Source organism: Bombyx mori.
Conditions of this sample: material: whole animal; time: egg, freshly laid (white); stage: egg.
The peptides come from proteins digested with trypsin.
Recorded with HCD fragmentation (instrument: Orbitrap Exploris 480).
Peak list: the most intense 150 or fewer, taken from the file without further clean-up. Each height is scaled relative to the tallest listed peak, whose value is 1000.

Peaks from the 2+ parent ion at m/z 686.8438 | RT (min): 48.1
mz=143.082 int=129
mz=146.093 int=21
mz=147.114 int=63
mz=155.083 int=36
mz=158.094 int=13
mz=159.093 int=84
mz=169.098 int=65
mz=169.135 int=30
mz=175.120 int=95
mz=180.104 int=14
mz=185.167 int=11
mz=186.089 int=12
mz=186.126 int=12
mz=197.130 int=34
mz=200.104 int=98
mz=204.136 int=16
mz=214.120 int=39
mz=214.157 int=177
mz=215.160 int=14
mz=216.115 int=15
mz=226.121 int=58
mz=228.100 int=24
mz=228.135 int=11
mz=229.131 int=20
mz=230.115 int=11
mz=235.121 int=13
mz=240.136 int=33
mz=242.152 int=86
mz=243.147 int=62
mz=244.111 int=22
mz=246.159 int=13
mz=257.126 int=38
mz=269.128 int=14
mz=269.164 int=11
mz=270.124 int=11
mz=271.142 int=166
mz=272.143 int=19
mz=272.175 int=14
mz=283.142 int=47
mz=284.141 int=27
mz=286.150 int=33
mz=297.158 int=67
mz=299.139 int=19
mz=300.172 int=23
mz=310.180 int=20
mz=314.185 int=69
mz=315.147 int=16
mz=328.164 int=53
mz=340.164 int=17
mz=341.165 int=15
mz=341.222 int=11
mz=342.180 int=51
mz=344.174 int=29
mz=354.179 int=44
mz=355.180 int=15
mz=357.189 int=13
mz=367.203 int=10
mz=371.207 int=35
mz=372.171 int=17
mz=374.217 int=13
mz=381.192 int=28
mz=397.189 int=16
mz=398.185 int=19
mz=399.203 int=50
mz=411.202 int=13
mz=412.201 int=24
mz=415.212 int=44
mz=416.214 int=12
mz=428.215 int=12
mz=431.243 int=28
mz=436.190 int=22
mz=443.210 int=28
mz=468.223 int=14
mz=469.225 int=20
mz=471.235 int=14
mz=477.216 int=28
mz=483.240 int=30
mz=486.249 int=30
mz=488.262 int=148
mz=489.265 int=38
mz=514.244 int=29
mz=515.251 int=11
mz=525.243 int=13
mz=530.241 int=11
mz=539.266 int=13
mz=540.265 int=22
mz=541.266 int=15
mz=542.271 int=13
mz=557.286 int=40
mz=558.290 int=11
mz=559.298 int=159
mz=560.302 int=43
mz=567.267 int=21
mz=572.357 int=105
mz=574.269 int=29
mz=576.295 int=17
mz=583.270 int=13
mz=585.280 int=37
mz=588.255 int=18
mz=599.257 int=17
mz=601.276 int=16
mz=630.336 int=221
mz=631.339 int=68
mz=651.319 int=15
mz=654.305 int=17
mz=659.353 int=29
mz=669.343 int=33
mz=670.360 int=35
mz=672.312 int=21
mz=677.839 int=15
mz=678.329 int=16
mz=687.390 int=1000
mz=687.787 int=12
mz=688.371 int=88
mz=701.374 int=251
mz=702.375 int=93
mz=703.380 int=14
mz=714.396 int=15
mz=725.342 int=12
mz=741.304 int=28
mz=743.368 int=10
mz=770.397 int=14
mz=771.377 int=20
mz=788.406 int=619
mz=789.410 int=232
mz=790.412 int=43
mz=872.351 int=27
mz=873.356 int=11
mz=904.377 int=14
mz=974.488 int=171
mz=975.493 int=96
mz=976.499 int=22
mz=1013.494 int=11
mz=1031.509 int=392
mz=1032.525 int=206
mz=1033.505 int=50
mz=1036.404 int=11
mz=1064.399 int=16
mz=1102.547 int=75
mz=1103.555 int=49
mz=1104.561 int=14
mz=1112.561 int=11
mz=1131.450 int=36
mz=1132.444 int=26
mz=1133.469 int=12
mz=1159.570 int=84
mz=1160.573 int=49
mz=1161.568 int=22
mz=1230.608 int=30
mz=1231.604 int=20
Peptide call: AAAGAGWSAAAGGGAAR
ID confidence: 99%
Precursor error: +6.3 ppm
Bond coverage: 14 of 16
Protein: Protein CDV3 homolog (A0A8R2QX23)
Protein positions: 187-203
Precursor neutral mass: 1371.673 Da
Annotation:
143.082: b2
158.094: y1-17
159.093: Imm-W
175.120: y1
186.089: GAG internal
186.126: a3
200.104: AAG internal
214.120: b3
216.115: GW-28 internal
229.131: y2-17
230.115: SAA internal
243.147: a4
244.111: GW internal
246.159: y2
257.126: AGAG internal
271.142: b4
272.143: b4+i
300.172: y3-17
314.185: a5
315.147: AGW internal
342.180: b5
357.189: y4-17
371.207: a6
372.171: GAGW internal
374.217: y4
381.192: b6-18
399.203: b6
431.243: y5
471.235: y6-17
488.262: y6
489.265: y6+i
557.286: a7
558.290: a7+i
559.298: y7
560.302: y7+i
567.267: b7-18
585.280: b7
630.336: y8
631.339: y8+i
654.305: b8-18
672.312: b8
677.839: precursor-18^2
678.329: precursor-17^2
701.374: y9
702.375: y9+i
703.380: y9+2i
725.342: b9-18
770.397: y10-18
771.377: y10-17
788.406: y10
789.410: y10+i
790.412: y10+2i
974.488: y11
975.493: y11+i
976.499: y11+2i
1013.494: y12-18
1031.509: y12
1102.547: y13
1103.555: y13+i
1104.561: y13+2i
1159.570: y14
1160.573: y14+i
1161.568: y14+2i
1230.608: y15
1231.604: y15+i